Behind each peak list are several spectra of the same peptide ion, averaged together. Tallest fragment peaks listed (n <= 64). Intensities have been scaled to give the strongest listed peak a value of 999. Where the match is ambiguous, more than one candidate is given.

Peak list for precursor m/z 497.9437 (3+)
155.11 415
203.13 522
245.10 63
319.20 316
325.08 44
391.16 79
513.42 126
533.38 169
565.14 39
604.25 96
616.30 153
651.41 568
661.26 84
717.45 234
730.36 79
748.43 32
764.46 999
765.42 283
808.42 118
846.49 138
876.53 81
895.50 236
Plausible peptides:
* LQQYIETLLAGSR (fairly high)
Modifications: none; Molecular formula: C66H110N18O21; Theoretical neutral mass: 1490.8093 Da; From protein: Peptidoglycan D,D-transpeptidase MrdA (mrdA, P0AD65); Taxon: Escherichia coli; Order not shown by the fragments: L1-Y4, L8-A10, G11-R13
Ions assigned: y2-NH3 at 245.10; y3 at 319.20; b4 at 533.38; y6 or b11++ at 616.30; y7 at 717.45; y8 at 846.49; b7 at 876.53

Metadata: The sample was obtained from Escherichia coli. The spectra were recorded with HCD fragmentation. Low-resolution MS/MS; allow 0.5 m/z on fragment masses.